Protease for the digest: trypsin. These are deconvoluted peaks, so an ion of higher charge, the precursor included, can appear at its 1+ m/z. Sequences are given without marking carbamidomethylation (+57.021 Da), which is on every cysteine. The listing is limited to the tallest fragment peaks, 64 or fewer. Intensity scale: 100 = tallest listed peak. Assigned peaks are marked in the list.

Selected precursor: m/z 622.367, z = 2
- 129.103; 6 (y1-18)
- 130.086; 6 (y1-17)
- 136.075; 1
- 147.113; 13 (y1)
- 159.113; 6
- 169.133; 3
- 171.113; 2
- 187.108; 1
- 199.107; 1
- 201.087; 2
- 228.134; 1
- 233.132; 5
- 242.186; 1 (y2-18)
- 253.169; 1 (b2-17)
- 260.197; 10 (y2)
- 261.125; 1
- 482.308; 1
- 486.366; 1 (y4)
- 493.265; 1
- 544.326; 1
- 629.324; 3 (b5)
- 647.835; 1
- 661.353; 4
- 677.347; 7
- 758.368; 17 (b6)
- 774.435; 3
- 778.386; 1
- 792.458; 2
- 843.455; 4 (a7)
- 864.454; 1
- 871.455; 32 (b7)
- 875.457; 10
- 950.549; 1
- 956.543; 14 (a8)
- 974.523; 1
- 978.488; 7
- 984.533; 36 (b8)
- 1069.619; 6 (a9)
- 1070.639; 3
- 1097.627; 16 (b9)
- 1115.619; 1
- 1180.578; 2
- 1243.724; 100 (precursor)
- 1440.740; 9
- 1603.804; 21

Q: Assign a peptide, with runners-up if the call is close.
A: LRETEELLLK
Posterior probability: 99%

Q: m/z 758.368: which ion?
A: m/z 758.368 = b6; the first 6 residues (LRETEE), charge 1+.

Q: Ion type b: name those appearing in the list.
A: b5, b6, b7, b8 and b9.

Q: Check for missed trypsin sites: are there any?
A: Missed sites: 1, after R2.

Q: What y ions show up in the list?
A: y1, y2 and y4.